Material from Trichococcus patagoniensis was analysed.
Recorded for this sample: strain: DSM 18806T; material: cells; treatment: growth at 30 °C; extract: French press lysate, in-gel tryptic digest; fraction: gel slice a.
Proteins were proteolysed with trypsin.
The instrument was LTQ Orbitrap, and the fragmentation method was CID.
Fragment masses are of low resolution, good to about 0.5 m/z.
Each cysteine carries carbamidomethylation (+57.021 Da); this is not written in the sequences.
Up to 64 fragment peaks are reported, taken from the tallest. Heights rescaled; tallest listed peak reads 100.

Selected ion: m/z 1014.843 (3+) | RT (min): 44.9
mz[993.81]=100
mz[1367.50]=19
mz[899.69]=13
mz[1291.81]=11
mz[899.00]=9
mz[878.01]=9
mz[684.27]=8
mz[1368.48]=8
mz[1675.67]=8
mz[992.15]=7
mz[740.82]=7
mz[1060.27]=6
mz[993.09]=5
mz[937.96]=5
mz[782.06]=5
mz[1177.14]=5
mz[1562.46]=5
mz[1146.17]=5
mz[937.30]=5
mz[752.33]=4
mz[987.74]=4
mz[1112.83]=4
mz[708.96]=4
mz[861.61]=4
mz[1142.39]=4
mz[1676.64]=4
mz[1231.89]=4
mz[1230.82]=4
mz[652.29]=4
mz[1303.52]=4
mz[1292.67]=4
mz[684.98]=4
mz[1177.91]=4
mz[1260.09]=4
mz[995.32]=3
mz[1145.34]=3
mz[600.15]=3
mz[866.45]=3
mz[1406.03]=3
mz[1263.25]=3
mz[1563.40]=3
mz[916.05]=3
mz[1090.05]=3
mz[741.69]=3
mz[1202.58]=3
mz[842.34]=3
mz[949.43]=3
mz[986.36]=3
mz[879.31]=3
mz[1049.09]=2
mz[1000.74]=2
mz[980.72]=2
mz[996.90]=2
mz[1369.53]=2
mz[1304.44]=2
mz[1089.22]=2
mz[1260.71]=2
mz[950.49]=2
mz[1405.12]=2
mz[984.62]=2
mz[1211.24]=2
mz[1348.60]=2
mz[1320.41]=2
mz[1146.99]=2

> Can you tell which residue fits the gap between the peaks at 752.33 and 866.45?
That is a gap of 114.12, so it matches asparagine (N) (residue mass 114.04).

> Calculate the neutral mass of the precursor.
From (m/z − 1.00728) × 3 we get 3041.507 Da.

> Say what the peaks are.
y(11) (1367.50); y(22)++ (1291.81); y(23)+++ (899.00); b(16)-H2O++ (878.01); y(11)++ (684.27); y(11) isotope (1368.48); b(15) (1675.67); b(10) (1060.27); y(19)++ (1177.14); b(14) (1562.46); y(6) (752.33); y(9) (1142.39); b(15) isotope (1676.64); y(8)-H2O (995.32); y(7) (866.45); b(14) isotope (1563.40); b(12) (1320.41)

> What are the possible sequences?
TMDIGGDKELPYLELPKEM(ox)NPFLGYR (confidence 0.99)

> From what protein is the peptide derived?
Phosphoenolpyruvate-protein phosphotransferase (C8U37_10192, A0A2T5IR09), residues 335 to 360.

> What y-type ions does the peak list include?
y6, y7, y9, y11, y19, y22 and y23.